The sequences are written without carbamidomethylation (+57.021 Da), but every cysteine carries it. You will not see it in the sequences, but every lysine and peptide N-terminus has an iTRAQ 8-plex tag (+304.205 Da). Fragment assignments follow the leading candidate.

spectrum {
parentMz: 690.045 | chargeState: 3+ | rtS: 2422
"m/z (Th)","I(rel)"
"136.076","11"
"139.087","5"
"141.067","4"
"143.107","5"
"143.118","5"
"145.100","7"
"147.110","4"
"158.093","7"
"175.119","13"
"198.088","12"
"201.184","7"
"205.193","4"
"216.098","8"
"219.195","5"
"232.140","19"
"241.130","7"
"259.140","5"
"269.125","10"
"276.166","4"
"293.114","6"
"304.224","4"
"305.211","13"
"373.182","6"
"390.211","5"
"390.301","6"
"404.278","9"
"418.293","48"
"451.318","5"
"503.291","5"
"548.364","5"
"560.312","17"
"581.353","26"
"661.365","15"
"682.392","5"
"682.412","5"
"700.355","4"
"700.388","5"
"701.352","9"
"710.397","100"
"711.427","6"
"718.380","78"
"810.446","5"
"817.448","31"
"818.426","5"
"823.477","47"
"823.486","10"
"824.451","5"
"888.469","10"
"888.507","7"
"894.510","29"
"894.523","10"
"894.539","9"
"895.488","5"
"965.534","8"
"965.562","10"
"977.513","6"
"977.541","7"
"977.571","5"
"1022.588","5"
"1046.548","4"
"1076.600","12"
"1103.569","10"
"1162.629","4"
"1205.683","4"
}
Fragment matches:
175.119	y1
276.166	y2
390.211	y3
503.291	y4
560.312	y5
661.365	y6
718.380	y7
817.448	y8
888.507	y9
1046.548	y11
1103.569	y12
418.293	b1
581.353	b2
710.397	b3
823.486	b4
894.523	b5
965.562	b6
1022.588	b7
158.093	y1-NH3
259.140	y2-NH3
373.182	y3-NH3
701.352	y7-NH3
1162.629	b9-H2O
390.301	a1
682.412	a3
198.088	NT-H2O internal
216.098	NT internal
293.114	YE internal
136.076	imm. Y
305.211	tag ion
What it could be:
#1 IYELAAGGTAVGTGLNTR | 99%
PTMs: only the fixed ones
Share of listed intensity explained: 64%
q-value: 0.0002
Source protein: Fumarate hydratase, mitochondrial (FH, A0ABI7WHS5)
Organism: Felis catus

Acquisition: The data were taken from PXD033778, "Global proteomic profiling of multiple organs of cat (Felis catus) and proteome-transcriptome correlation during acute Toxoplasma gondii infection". Species of origin: Felis catus. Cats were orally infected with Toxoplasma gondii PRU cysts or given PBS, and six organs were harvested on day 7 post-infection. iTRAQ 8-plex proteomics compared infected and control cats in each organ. Sample details: time: 7 days post-infection. Protease used: trypsin. The mass spectrometer was TripleTOF 5600.